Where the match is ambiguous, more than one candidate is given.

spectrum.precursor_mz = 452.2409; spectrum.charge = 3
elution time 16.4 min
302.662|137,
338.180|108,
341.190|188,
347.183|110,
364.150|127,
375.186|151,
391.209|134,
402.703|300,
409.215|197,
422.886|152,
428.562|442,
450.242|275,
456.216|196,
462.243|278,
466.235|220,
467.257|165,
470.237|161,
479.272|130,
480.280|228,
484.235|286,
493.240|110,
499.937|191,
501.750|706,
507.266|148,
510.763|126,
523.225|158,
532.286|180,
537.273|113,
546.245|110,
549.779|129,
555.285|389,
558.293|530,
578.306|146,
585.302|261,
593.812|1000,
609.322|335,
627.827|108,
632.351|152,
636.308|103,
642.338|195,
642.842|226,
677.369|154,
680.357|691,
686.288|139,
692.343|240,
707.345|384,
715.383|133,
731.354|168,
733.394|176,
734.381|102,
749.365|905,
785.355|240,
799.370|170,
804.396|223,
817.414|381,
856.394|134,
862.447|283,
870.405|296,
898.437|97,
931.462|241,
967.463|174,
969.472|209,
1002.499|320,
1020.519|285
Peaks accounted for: 338.180 -> b7(2+), 409.215 -> b9(2+), 428.562 -> y12(3+), 466.235 -> y8(2+), 467.257 -> internal PAIAN, 493.240 -> y9-NH3(2+), 501.750 -> y9(2+), 549.779 -> y10-NH3(2+), 558.293 -> y10(2+), 585.302 -> y11-NH3(2+), 593.812 -> y11(2+), 609.322 -> y5, 642.338 -> y12(2+), 642.842 -> y12(2+) M+1, 680.357 -> y6, 817.414 -> y7, 931.462 -> y8, 1002.499 -> y9
Best hit: APAIANHAAYVEK
Conf.: 99%
Mods: none; Calculated monoisotopic mass: 1353.7041 Da; Mass error: -2.4 ppm; Intensity explained: 40%; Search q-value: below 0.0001; Measured neutral mass: 1353.701 Da; Order not shown by the fragments: Y10-K13

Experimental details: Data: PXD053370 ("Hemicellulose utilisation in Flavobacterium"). Sample organism: Flavobacterium sp. F52. Sample conditions: material: whole cells; medium: minimal A medium with glucose. Digestion was done with trypsin. Acquired on Orbitrap Fusion.